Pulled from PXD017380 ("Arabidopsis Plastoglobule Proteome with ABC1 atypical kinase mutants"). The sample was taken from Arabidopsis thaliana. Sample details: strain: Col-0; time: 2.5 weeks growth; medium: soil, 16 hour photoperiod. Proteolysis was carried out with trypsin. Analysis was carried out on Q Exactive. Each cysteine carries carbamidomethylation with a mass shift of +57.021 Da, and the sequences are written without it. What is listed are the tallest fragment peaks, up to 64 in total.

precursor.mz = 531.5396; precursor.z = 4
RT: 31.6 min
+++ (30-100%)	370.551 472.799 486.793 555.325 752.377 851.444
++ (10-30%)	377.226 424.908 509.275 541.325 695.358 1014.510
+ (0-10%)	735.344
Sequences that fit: {"RRPPTGPPLHYVGPFEFR": "90%"}
Modified residues: none
Formula: C100H147N29O23
Calculated monoisotopic mass: 2122.1225 Da
Precursor mass error: +3.2 ppm
Bond coverage: 5 of 17
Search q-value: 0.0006
Order taken from the database: R1-L9, P14-R18
Matched peaks:
b10 3+ 370.551
b11 3+ 424.908
b9 2+ 486.793
b10 2+ 555.325
y5 695.358
y6-NH3 735.344
y6 752.377
y7 851.444
y8 1014.510